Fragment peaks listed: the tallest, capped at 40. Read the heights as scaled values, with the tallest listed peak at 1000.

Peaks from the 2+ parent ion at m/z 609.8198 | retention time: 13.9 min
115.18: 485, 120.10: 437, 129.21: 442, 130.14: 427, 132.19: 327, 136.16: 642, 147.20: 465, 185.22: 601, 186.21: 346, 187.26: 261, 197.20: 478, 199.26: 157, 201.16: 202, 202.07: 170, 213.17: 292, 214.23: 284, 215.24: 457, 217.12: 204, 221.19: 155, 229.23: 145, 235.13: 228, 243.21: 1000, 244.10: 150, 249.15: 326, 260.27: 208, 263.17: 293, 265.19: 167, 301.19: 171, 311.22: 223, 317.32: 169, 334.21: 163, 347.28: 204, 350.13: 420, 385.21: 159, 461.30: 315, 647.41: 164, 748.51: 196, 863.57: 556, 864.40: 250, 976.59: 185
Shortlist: {"GGQIDTSVNSIK": "99%"}
Chemical formula: C50H87N15O20 | Monoisotopic mass: 1217.6252 Da | Precursor mass error: -0.1 ppm | Explained intensity: 39% | Cleavages seen: 9 of 11 | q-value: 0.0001 | Species: Apis mellifera | Stretches of unproven order: S7-V8
Assignments: 115.18 b2; 129.21 y1-H2O; 147.20 y1; 215.24 a3; 243.21 b3; 260.27 y2; 347.28 y3; 461.30 y4; 647.41 y6; 748.51 y7; 863.57 y8; 864.40 y8 isotope; 976.59 y9

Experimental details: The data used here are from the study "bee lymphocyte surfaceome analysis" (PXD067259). The sample is from Apis mellifera. Hemolymph hemocytes pelleted, washed with EDTA-DPBS or EDTA-ABC, cell-surface shaving with trypsin 1 h at 37°C, supernatant further digested 16 h, Omix tip cleanup; nano LC (uPAC column) on Orbitrap Exploris 240, 60 min DDA shotgun. Recorded for this sample: material: hemocytes; extract: cell-surface tryptic shaving peptides. Digested with trypsin. Run on Orbitrap Exploris 240, fragmented with HCD. Fragment m/z values are accurate only to about 0.5.